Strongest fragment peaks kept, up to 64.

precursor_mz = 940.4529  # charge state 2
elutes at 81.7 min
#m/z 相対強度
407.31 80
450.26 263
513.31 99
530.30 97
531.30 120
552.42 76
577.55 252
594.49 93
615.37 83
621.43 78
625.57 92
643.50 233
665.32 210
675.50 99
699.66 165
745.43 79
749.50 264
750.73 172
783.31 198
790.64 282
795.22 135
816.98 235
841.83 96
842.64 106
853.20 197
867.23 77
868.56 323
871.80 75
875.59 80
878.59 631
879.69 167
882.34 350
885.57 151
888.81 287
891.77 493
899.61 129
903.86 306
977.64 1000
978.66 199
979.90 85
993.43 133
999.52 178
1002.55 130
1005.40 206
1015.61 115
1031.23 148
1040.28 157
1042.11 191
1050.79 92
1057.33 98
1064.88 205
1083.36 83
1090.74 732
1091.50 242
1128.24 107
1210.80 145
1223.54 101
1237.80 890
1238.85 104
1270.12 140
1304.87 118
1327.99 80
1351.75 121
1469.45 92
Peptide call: PSESELFIVEGDSAGGSAK, probability 90%
Theoretical neutral mass: 1878.8847 Da | Intensity explained: 42% | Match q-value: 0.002 | Organism: Haloferax volcanii | Observed mass: 1878.891 Da | Cleavage: one end was not made by the enzyme | Order not shown by the fragments: P1-E5, G11-D12, S13-K19
Assignments: y7 (577.55); y9 (749.50); y10 (878.59); y11 (977.64); y12 (1090.74); y13 (1237.80); b5 (530.30); b6 (643.50); b7 (790.64); b9 (1002.55); y8-NH3 (675.50); b8-H2O (885.57); a8 (875.59); y10 iso1 (879.69); y11 iso1 (978.66); y13 iso1 (1238.85)

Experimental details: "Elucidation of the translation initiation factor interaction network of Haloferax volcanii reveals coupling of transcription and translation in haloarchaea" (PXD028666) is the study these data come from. The sample comes from Haloferax volcanii. Sample conditions: material: cytoplasmic extract, nickel affinity eluate; extract: His6-tag co-affinity isolation, tryptic digest. Proteins were cut into peptides with trypsin. Acquisition details: instrument LTQ Orbitrap Velos, fragmentation CID. Fragment m/z values are accurate only to about 0.5.